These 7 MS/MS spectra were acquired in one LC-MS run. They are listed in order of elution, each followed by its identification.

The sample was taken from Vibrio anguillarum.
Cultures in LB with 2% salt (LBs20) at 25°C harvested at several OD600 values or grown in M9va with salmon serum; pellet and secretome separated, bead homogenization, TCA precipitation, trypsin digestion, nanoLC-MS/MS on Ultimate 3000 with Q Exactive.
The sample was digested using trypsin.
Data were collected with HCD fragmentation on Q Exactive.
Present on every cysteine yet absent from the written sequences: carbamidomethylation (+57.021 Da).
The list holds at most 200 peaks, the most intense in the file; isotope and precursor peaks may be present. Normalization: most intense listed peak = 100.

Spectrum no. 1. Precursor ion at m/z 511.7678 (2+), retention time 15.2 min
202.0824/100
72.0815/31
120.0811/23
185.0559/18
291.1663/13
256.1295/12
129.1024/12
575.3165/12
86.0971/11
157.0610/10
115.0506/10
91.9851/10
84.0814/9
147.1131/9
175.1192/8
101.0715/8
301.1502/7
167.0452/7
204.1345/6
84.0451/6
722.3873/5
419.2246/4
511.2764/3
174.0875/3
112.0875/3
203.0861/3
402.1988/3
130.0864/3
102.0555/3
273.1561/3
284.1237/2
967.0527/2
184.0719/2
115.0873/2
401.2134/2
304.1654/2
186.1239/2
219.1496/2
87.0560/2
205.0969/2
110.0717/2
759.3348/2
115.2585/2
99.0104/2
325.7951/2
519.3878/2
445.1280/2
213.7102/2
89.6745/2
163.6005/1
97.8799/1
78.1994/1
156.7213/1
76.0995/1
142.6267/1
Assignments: 147.1131 y(1), 204.1345 y(2), 291.1663 y(3), 419.2246 y(4), 575.3165 y(6), 722.3873 y(7), 202.0824 b(2), 301.1502 b(3), 129.1024 y(1)-H2O, 130.0864 y(1)-NH3, 186.1239 y(2)-H2O, 401.2134 y(4)-H2O, 402.1988 y(4)-NH3, 184.0719 b(2)-H2O, 185.0559 b(2)-NH3, 284.1237 b(3)-NH3, 174.0875 a(2), 273.1561 a(3), 205.0969 int(FG), 304.1654 int(VFG), 72.0815 imm(V), 84.0451 imm(Q-NH3), 84.0814 imm(K-NH3), 87.0560 imm(N), 101.0715 imm(Q), 120.0811 imm(F), 203.0861 b(2)+i
Top candidate: SNVFGVQSGK, 99%

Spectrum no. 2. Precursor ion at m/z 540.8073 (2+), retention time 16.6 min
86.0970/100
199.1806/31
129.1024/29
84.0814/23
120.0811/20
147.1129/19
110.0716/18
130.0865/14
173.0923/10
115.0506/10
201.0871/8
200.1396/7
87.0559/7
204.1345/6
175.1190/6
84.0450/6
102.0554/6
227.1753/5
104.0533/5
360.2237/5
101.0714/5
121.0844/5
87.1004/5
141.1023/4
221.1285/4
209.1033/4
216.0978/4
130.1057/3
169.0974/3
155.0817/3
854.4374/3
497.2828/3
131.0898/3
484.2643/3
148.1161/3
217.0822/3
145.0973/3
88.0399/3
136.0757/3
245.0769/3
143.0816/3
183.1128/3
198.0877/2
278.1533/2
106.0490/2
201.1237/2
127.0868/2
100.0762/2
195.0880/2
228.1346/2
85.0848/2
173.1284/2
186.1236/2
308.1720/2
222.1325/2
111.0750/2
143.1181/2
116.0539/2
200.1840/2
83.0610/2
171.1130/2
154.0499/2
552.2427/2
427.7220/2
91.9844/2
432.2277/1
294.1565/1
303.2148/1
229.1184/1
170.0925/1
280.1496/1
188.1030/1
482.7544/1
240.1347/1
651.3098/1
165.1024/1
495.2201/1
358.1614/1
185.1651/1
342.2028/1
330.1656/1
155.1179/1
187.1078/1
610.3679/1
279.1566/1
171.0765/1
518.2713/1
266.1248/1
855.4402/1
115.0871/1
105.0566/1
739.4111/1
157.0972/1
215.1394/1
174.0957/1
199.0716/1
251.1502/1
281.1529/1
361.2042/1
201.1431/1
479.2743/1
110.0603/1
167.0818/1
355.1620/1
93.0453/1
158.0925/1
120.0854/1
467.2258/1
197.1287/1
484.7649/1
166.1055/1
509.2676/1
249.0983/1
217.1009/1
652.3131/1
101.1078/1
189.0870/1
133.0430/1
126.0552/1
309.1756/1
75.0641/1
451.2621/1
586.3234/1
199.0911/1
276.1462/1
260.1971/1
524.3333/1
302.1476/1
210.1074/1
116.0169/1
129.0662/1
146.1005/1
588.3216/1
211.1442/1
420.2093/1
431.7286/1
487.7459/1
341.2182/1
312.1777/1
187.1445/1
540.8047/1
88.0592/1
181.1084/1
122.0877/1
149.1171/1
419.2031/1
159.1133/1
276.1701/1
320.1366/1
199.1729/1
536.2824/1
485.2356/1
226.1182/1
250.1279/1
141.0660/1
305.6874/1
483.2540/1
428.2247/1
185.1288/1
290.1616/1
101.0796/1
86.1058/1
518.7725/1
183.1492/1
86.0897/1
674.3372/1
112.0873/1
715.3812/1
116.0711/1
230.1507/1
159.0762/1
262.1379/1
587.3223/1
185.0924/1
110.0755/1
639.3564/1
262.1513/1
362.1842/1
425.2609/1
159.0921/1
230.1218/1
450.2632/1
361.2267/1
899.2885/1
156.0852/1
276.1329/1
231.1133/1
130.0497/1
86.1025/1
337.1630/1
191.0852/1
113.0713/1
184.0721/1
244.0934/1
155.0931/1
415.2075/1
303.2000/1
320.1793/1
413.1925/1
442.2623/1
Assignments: 147.1129 y(1), 204.1345 y(2), 303.2000 y(3), 360.2237 y(4), 497.2828 y(5), 610.3679 y(6), 305.6874 y(6)²⁺, 739.4111 y(7), 854.4374 y(8), 427.7220 y(8)²⁺, 484.2643 y(9)²⁺, 227.1753 b(2), 342.2028 b(3), 129.1024 y(1)-H2O, 130.0865 y(1)-NH3, 186.1236 y(2)-H2O, 187.1078 y(2)-NH3, 199.1806 a(2), 540.8047 precursor²⁺, 157.0972 int(GV), 195.0880 int(HG), 201.1237 int(LD-CO), 217.0822 int(DE-CO), 229.1184 int(LD), 245.0769 int(DE), 251.1502 int(LH), 294.1565 int(HGV), 308.1720 int(LHG), 358.1614 int(LDE), 495.2201 int(DELH), 84.0450 imm(E-H2O), 84.0814 imm(K-NH3), 86.0970 imm(L/I), 88.0399 imm(D), 101.1078 imm(K), 102.0554 imm(E), 110.0716 imm(H), 85.0848 imm(K-NH3)+i, 86.0897 imm(K-NH3)+2i, 111.0750 imm(H)+i, 130.1057 y(1)-H2O+i, 131.0898 y(1)-NH3+i, 148.1161 y(1)+i, 200.1840 a(2)+i, 230.1218 int(LD)+i, 309.1756 int(LHG)+i, 361.2267 y(4)+i, 428.2247 y(8)²⁺+i, 484.7649 y(9)²⁺+i, 855.4402 y(8)+i
Top candidate: LLDELHGVGK, 99%

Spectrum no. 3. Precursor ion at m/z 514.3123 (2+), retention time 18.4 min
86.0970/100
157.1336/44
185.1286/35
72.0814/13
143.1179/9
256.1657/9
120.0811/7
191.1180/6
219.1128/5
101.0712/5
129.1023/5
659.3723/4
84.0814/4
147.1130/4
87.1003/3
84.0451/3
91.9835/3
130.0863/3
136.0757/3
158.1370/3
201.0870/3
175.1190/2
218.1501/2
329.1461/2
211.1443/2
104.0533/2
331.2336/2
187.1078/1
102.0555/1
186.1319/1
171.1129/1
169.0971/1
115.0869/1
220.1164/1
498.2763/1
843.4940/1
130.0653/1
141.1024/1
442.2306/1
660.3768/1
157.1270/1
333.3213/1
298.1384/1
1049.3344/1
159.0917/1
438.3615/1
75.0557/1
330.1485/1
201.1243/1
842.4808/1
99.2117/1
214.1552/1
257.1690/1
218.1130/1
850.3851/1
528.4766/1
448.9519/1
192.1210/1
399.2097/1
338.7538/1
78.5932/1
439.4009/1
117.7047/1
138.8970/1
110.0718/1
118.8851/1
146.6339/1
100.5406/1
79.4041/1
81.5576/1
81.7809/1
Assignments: 147.1130 y(1), 218.1501 y(2), 331.2336 y(3), 659.3723 y(6), 843.4940 y(8), 185.1286 b(2), 256.1657 b(3), 129.1023 y(1)-H2O, 130.0863 y(1)-NH3, 201.1243 y(2)-NH3, 157.1336 a(2), 201.0870 int(AE), 329.1461 int(AEQ), 442.2306 int(IAEQ), 84.0451 imm(E-H2O), 84.0814 imm(K-NH3), 86.0970 imm(L/I), 101.0712 imm(Q), 102.0555 imm(E), 87.1003 imm(L/I)+i, 158.1370 a(2)+i, 186.1319 b(2)+i, 257.1690 b(3)+i, 330.1485 int(AEQ)+i, 660.3768 y(6)+i
Top candidate: LAAIAEQIAK, 99%

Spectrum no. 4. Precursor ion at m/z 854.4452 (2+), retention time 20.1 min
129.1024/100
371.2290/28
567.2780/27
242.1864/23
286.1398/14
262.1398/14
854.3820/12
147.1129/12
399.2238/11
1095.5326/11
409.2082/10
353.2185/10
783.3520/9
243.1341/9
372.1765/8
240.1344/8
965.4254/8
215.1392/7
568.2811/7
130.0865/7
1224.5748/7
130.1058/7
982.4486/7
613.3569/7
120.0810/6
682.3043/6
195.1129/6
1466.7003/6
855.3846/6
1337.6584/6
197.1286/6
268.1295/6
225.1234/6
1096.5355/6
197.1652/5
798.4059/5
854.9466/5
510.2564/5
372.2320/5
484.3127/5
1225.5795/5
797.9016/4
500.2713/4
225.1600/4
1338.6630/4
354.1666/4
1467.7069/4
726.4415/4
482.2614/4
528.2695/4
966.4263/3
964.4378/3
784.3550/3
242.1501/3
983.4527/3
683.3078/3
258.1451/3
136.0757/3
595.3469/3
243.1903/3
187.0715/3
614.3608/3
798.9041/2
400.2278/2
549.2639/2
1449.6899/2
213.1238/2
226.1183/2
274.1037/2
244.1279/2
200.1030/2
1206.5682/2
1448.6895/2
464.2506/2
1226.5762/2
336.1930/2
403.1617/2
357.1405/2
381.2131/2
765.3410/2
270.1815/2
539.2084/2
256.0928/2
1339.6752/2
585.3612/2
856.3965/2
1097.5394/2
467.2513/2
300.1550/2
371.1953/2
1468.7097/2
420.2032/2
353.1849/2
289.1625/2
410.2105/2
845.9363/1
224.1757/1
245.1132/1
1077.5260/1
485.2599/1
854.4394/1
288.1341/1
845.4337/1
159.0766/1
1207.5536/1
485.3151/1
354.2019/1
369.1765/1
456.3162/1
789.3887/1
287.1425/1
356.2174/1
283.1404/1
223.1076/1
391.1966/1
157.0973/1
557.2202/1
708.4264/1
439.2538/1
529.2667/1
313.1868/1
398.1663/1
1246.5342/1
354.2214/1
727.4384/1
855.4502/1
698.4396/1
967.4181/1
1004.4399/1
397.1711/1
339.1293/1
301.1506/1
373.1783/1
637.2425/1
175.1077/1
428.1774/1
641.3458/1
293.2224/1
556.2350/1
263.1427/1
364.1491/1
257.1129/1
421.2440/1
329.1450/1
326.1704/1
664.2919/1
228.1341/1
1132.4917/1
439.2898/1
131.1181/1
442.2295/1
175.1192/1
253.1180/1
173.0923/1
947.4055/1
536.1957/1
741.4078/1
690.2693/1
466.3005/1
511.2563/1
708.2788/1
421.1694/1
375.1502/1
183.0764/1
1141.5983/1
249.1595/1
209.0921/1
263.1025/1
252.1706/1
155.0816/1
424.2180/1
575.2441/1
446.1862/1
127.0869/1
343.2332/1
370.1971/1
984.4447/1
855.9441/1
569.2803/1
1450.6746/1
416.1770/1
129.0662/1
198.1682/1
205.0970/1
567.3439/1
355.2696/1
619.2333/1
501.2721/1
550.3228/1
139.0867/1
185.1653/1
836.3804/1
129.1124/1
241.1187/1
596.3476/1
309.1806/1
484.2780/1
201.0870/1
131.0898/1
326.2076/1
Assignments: 147.1129 y(1), 262.1398 y(2), 409.2082 y(3), 510.2564 y(4), 567.2780 y(5), 682.3043 y(6), 783.3520 y(7), 982.4486 y(9), 1095.5326 y(10), 1224.5748 y(11), 1337.6584 y(12), 1466.7003 y(13), 797.9016 y(14)²⁺, 242.1864 b(2), 371.2290 b(3), 484.3127 b(4), 613.3569 b(5), 726.4415 b(6), 129.1024 y(1)-H2O, 130.0865 y(1)-NH3, 244.1279 y(2)-H2O, 245.1132 y(2)-NH3, 391.1966 y(3)-H2O, 549.2639 y(5)-H2O, 664.2919 y(6)-H2O, 765.3410 y(7)-H2O, 836.3804 y(8)-H2O, 964.4378 y(9)-H2O, 965.4254 y(9)-NH3, 1077.5260 y(10)-H2O, 1206.5682 y(11)-H2O, 1207.5536 y(11)-NH3, 1448.6895 y(13)-H2O, 789.3887 y(14)-NH3²⁺, 224.1757 b(2)-H2O, 225.1600 b(2)-NH3, 353.2185 b(3)-H2O, 354.2019 b(3)-NH3, 466.3005 b(4)-H2O, 595.3469 b(5)-H2O, 708.4264 b(6)-H2O, 343.2332 a(3), 456.3162 a(4), 585.3612 a(5), 845.4337 precursor-H2O²⁺, 854.4394 precursor²⁺, 155.0816 int(AT-H2O), 159.0766 int(GT), 173.0923 int(AT), 200.1030 int(QA), 215.1392 int(EL-CO), 225.1234 int(EL-H2O), 240.1344 int(KE-H2O), 242.1501 int(IQ), 243.1341 int(EL), 256.0928 int(TDG-H2O), 258.1451 int(KE), 263.1025 int(FD), 274.1037 int(TDG), 283.1404 int(QAT-H2O), 301.1506 int(QAT), 313.1868 int(IQA), 353.1849 int(EIQ-H2O), 354.1666 int(ELE-H2O), 356.2174 int(LEI), 364.1491 int(TFD), 371.1953 int(EIQ), 372.1765 int(ELE), 375.1502 int(TDGT), 416.1770 int(QATD), 421.1694 int(DGTF), 442.2295 int(EIQA), 484.2780 int(LEIQ), 485.2599 int(ELEI), 500.2713 int(KELE), 120.0810 imm(F), 130.1058 y(1)-H2O+i, 131.0898 y(1)-NH3+i, 243.1903 b(2)+i, 263.1427 y(2)+i, 354.2214 b(3)-H2O+i, 372.2320 b(3)+i, 373.1783 int(ELE)+i, 410.2105 y(3)+i, 485.3151 b(4)+i, 501.2721 int(KELE)+i, 511.2563 y(4)+i, 568.2811 y(5)+i, 569.2803 y(5)+2i, 596.3476 b(5)-H2O+i, 614.3608 b(5)+i, 683.3078 y(6)+i, 727.4384 b(6)+i, 784.3550 y(7)+i, 798.4059 y(14)²⁺+i, 798.9041 y(14)²⁺+2i, 845.9363 precursor-H2O²⁺+i, 966.4263 y(9)-NH3+i, 983.4527 y(9)+i, 1096.5355 y(10)+i, 1097.5394 y(10)+2i, 1225.5795 y(11)+i, 1226.5762 y(11)+2i, 1338.6630 y(12)+i, 1339.6752 y(12)+2i, 1449.6899 y(13)-H2O+i, 1467.7069 y(13)+i, 1468.7097 y(13)+2i
Top candidate: LKELEIQATDGTFDK, 99%

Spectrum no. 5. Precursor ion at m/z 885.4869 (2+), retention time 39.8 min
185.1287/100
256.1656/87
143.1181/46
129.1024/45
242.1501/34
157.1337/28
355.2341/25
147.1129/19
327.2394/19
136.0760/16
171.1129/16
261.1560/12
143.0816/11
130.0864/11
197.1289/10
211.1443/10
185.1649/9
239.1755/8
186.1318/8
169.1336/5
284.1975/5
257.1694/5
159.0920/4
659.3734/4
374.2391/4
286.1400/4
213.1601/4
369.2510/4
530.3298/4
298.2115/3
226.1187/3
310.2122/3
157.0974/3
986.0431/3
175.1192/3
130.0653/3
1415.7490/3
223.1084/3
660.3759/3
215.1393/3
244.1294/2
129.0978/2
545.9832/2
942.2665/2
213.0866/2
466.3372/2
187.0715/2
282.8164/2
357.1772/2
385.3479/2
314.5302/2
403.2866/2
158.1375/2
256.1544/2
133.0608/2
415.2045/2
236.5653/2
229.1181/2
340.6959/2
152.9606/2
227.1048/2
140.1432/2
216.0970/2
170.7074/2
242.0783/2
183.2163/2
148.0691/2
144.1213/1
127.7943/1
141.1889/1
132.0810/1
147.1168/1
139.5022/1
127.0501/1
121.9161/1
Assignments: 147.1129 y(1), 261.1560 y(2), 374.2391 y(3), 530.3298 y(5), 659.3734 y(6), 1415.7490 y(14), 185.1287 b(2), 256.1656 b(3), 355.2341 b(4), 129.1024 y(1)-H2O, 130.0864 y(1)-NH3, 244.1294 y(2)-NH3, 157.1337 a(2), 327.2394 a(4), 143.0816 int(AA), 143.1181 int(AV-CO), 157.0974 int(GV), 171.1129 int(AV), 185.1649 int(VL-CO), 187.0715 int(DA), 213.1601 int(VL), 242.1501 int(AAV), 284.1975 int(AVL), 286.1400 int(LGD), 357.1772 int(LGDA), 144.1213 int(AV-CO)+i, 158.1375 a(2)+i, 186.1318 b(2)+i, 257.1694 b(3)+i, 660.3759 y(6)+i
Top candidate: IAAVLGDASALEEGVLNK, 90%

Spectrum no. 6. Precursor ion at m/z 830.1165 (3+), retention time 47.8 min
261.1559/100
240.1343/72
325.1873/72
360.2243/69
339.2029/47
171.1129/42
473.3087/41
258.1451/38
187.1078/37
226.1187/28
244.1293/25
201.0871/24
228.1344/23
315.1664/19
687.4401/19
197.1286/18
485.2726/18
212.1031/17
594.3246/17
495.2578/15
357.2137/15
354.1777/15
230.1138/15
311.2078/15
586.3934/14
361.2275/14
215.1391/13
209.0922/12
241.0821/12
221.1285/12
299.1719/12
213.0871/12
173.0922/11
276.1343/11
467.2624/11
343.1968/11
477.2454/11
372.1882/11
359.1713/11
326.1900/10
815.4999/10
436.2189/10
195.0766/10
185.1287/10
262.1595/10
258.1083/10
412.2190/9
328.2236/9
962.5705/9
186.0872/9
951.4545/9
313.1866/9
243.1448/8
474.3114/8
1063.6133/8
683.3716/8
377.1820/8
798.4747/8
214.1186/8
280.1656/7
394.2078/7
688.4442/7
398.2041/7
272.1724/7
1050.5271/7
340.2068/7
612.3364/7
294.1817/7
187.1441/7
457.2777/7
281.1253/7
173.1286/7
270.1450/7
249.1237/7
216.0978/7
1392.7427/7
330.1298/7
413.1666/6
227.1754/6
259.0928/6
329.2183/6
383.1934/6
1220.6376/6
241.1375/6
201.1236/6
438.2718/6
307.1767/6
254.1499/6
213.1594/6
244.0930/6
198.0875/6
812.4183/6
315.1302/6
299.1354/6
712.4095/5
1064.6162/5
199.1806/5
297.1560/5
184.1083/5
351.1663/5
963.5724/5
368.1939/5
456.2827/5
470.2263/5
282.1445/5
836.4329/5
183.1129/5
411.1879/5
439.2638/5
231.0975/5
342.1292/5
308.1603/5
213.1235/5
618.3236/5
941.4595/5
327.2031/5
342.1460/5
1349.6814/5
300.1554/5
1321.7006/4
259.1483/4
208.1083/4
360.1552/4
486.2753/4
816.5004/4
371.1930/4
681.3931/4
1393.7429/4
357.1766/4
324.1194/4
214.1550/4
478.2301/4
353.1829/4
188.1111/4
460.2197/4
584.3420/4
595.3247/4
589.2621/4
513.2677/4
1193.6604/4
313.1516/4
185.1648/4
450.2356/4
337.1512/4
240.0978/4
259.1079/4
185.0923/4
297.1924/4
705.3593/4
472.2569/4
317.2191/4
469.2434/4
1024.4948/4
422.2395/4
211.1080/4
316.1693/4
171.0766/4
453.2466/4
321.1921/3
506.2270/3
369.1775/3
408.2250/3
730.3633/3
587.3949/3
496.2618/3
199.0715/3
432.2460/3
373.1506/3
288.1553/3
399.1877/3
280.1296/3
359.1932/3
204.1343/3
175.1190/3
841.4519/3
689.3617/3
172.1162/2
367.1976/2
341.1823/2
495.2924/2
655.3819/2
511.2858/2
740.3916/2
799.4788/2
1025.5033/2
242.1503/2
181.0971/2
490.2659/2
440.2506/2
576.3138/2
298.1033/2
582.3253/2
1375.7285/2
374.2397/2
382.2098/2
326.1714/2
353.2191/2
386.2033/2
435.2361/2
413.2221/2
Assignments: 261.1559 y(2), 360.2243 y(3), 473.3087 y(4), 586.3934 y(5), 687.4401 y(6), 815.4999 y(7), 962.5705 y(8), 1063.6133 y(9), 1321.7006 y(11), 1392.7427 y(12), 171.1129 b(2), 258.1451 b(3), 357.2137 b(4), 485.2726 b(5), 582.3253 b(6), 681.3931 b(7), 243.1448 y(2)-H2O, 244.1293 y(2)-NH3, 343.1968 y(3)-NH3, 456.2827 y(4)-NH3, 798.4747 y(7)-NH3, 240.1343 b(3)-H2O, 339.2029 b(4)-H2O, 467.2624 b(5)-H2O, 329.2183 a(4), 457.2777 a(5), 173.0922 int(AE-CO), 173.1286 int(IS-CO), 183.1129 int(IS-H2O), 185.1648 int(IV-CO), 187.1078 int(SV), 187.1441 int(TL-CO), 197.1286 int(PV), 198.0875 int(QS-H2O), 199.1806 int(LI-CO), 201.0871 int(AE), 201.1236 int(IS), 212.1031 int(QT-H2O), 213.0871 int(ET-H2O), 213.1594 int(IV), 214.1186 int(VN), 215.1391 int(TL), 216.0978 int(QS), 221.1285 int(TF-CO), 226.1187 int(QP), 227.1754 int(LI), 228.1344 int(VQ), 230.1138 int(QT), 231.0975 int(ET), 241.0821 int(EE-H2O), 249.1237 int(TF), 259.0928 int(EE), 270.1450 int(STV-H2O), 276.1343 int(FQ), 282.1445 int(VAE-H2O), 288.1553 int(STV), 297.1560 int(SVQ-H2O), 300.1554 int(VAE), 315.1664 int(SVQ), 325.1873 int(VQP), 327.2031 int(IVN), 328.2236 int(TLI), 330.1298 int(AEE), 359.1713 int(TFQ-H2O), 359.1932 int(STVA), 377.1820 int(TFQ), 412.2190 int(SVQP), 453.2466 int(QPVQ), 478.2301 int(TFQT), 490.2659 int(FQTL), 506.2270 int(ETFQ), 513.2677 int(PVQST), 612.3364 int(PVQSTV), 172.1162 b(2)+i, 188.1111 int(SV)+i, 241.1375 b(3)-H2O+i, 259.1483 b(3)+i, 262.1595 y(2)+i, 316.1693 int(SVQ)+i, 326.1900 int(VQP)+i, 340.2068 b(4)-H2O+i, 361.2275 y(3)+i, 413.2221 int(SVQP)+i, 474.3114 y(4)+i, 486.2753 b(5)+i, 587.3949 y(5)+i, 688.4442 y(6)+i, 799.4788 y(7)-NH3+i, 816.5004 y(7)+i, 963.5724 y(8)+i, 1064.6162 y(9)+i, 1393.7429 y(12)+i
Top candidate: GISVQPVQSTVAEETFQTLIVNK, 99%

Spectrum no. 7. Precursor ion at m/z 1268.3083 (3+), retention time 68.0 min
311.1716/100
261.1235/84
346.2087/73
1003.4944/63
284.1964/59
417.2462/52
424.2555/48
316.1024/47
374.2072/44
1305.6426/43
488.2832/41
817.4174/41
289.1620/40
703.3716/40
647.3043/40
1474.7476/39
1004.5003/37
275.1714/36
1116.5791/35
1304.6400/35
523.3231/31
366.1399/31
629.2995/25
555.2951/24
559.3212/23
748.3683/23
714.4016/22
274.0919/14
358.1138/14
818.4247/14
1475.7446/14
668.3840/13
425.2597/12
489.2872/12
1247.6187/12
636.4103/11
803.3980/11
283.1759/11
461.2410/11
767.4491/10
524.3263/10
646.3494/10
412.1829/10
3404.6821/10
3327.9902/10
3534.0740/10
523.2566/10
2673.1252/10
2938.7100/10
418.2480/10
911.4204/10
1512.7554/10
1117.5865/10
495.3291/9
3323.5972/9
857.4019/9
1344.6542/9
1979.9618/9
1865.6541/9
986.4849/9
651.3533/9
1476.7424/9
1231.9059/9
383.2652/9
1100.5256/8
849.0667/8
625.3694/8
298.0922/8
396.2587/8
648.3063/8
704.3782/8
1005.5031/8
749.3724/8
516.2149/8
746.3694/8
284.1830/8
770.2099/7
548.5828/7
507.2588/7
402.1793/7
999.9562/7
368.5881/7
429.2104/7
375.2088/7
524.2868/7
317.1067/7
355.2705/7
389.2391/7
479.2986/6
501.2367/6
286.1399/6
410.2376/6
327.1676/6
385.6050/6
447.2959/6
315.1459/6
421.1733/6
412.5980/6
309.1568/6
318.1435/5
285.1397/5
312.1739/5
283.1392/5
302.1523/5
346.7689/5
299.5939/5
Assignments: 275.1714 y(2), 346.2087 y(3), 417.2462 y(4), 488.2832 y(5), 559.3212 y(6), 646.3494 y(7), 703.3716 y(8), 817.4174 y(9), 1003.4944 y(10), 1116.5791 y(11), 1247.6187 y(12), 1304.6400 y(13), 1474.7476 y(15), 555.2951 b(5), 668.3840 b(6), 767.4491 b(7), 1344.6542 b(12), 1512.7554 b(14), 651.3533 b(6)-NH3, 283.1392 int(NPA), 286.1399 int(GEV), 302.1523 int(LGM), 311.1716 int(PNV), 317.1067 int(NSD), 374.2072 int(PYL), 424.2555 int(PNVL), 461.2410 int(PYLS), 523.3231 int(PNVLV), 647.3043 int(PYLSGE), 312.1739 int(PNV)+i, 375.2088 int(PYL)+i, 418.2480 y(4)+i, 425.2597 int(PNVL)+i, 489.2872 y(5)+i, 524.3263 int(PNVLV)+i, 648.3063 int(PYLSGE)+i, 704.3782 y(8)+i, 818.4247 y(9)+i, 1004.5003 y(10)+i, 1005.5031 y(10)+2i, 1117.5865 y(11)+i, 1305.6426 y(13)+i, 1475.7446 y(15)+i, 1476.7424 y(15)+2i
Top candidate: LMPNVLVFNSDNPAAPYLSGEVGLGMLWNGSAAAAQK, 99%